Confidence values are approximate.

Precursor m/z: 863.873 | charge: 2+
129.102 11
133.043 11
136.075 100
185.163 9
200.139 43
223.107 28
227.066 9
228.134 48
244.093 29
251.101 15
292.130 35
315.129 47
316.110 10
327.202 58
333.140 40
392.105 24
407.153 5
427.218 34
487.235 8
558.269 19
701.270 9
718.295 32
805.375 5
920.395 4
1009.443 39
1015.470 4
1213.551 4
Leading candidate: NLVC[+57.0215]AC[+57.0215]PSIESYQDA, firm, 99%
Formula: C71H111N19O27S2 | Source protein: Glycine dehydrogenase (decarboxylating) 1 (gcvP1, Q88P65) | Residues: 937-951 | Taxon: Pseudomonas putida | Precursor neutral mass: 1725.731 Da
Explained peaks:
  133.043 imm C(cam)
  136.075 imm Y
  200.139 a2
  223.107 internal-SY-CO
  228.134 b2
  244.093 internal-QD
  251.101 internal-SY
  292.130 internal-YQ
  315.129 y3-H2O
  316.110 y3-NH3
  327.202 b3
  333.140 y3
  392.105 internal-C[+57.0215]AC[+57.0215]
  407.153 internal-YQD
  427.218 internal-PSIE
  487.235 b4
  558.269 b5
  701.270 b6-NH3
  718.295 b6
  1009.443 y9
  1015.470 b9

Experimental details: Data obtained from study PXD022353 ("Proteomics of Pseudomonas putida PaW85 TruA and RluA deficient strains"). The sample comes from Pseudomonas putida KT2440. The sample: strain: PaW85 (KT2440 isogenic); material: whole cells; genotype: truA deletion; medium: M9 glucose + casamino acids; time: mid-log phase. The proteins underwent trypsin digestion. Recorded on LTQ Orbitrap XL.